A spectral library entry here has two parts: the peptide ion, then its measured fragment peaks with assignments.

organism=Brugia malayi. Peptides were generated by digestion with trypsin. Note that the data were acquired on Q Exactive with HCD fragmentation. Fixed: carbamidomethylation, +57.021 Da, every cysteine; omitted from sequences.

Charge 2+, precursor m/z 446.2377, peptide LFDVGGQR
101.071 73 immonium Q
103.054 30
110.071 47
112.087 36 immonium R-NH3
115.050 46 internal GG
116.070 60
120.081 999 immonium F
129.065 36
129.102 59
132.076 34
136.075 45
149.044 45
158.092 81 y1-NH3
167.055 72
175.118 190 y1
186.087 63 internal GQ
187.107 111
215.113 33
225.042 35
233.164 494 a2
243.108 39 internal GGQ
261.159 116 b2
263.101 57 internal FD
268.139 30
269.123 34
286.150 54 y2-NH3
326.145 60
343.996 35
359.027 87
360.027 247
360.197 41 y3
376.185 142 b3
383.166 45
400.192 82 y4-NH3
417.219 364 y4
430.088 34
499.260 30 y5-NH3
516.287 433 y5
631.313 707 y6
778.381 180 y7
Match confidence: 0.99

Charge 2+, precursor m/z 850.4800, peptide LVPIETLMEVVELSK
101.071 77
102.055 109 immonium E
104.053 88 immonium M
110.072 195
120.081 330
129.102 225 y1-H2O
130.065 68
130.086 89 y1-NH3
136.076 210
147.113 130 y1
159.092 102
173.128 67
183.113 71
183.149 999
185.165 278 a2
187.144 66
201.123 108
211.144 322
213.087 76
213.160 103 b2
215.139 148
229.118 175
234.144 162 y2
243.134 102
261.090 172
326.171 101
328.186 68 internal EVV
340.186 258 internal PIE
347.229 116 y3
423.224 115
441.233 103 internal PIET
476.270 115 y4
575.338 95 y5
744.404 734 y13²⁺
803.449 91 y7
934.490 208 y8
1047.571 65 y9
1148.622 122 y10
1277.671 217 y11
1487.788 103 y13
Match confidence: 0.99

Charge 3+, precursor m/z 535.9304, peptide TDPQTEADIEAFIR
102.055 337 immonium E
110.071 152
115.086 393
116.070 148
120.080 969 immonium F
136.075 155
156.112 148
159.091 149
171.075 207
175.118 766 y1
181.096 302
183.112 162
185.091 144
185.164 527
189.086 161 a2
198.122 145 internal PQ-CO
201.086 147 internal EA
201.122 360
213.158 326
217.080 190 b2
226.117 714 internal PQ
231.111 140
233.164 203
247.109 159
271.175 207 y2-NH3
272.173 229
274.186 196
288.201 213 y2
299.060 248
300.169 174
309.154 230 internal PQT-H2O
327.164 169 internal PQT
353.216 146
435.269 421 y3
506.306 999 y4
576.282 156
635.347 928 y5
642.268 389 internal PQTEAD
748.431 186 y6
858.341 196 b8
Match confidence: 0.99